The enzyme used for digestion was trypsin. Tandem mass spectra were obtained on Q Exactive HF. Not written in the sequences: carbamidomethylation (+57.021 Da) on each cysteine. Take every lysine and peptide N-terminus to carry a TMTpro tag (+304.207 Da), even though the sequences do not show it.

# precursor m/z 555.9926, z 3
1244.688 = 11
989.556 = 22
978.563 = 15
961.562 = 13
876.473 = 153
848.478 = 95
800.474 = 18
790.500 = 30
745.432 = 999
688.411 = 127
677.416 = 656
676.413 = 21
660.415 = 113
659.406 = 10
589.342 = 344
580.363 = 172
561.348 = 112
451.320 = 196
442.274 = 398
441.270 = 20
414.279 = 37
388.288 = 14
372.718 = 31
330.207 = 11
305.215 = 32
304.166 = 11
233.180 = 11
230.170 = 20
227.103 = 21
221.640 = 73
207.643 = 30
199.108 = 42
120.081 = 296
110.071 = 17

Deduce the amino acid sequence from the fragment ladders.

The neutral mass calculated from the precursor m/z 555.9926 and charge 3+ is 1664.956 Da.

The y-ion series, read from the C-terminus, with a start of 19.018 (water plus a proton):
y1 451.320: +432.302 = K(+304.21)
y2 580.363: +129.043 = E
y3 677.416: +97.053 = P
y4 790.500: +113.084 = L/I
y6 978.563: +188.063 = maybe G + M, or S + T; order not shown
What remains between the final y ion and the whole peptide (MH+)? 687.40 = a gap, left open

b ladder as read from the N-terminus, with a proton (1.007) as the base:
b1 442.274: +441.267 = H with the terminal +304.21
b2 589.342: +147.068 = F
b3 688.411: +99.069 = V
b4 745.432: +57.021 = G
b5 876.473: +131.041 = M
b6 989.556: +113.083 = L/I
The whole peptide (MH+ - H2O) lies 658.40 above the last b ion, matching a gap, left open

Matched to HFVGMLPEK, 1664.957 Da calc. The masses do not tell L from I, so that choice is not read from the ladders.

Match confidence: 99%
What each peak is: H immonium (110.07); F immonium (120.08); PE-CO internal (199.11); b1^2 (221.64); PE internal (227.10); FVG internal (304.17); tag ion (305.22); y3-H2O^2 (330.21); a1 (414.28); b1 (442.27); y1 (451.32); a2 (561.35); y2 (580.36); b2 (589.34); y3-H2O (659.41); a3 (660.42); y3 (677.42); b3 (688.41); b4 (745.43); y4 (790.50); a5 (848.48); b5 (876.47); a6 (961.56); y6 (978.56); b6 (989.56)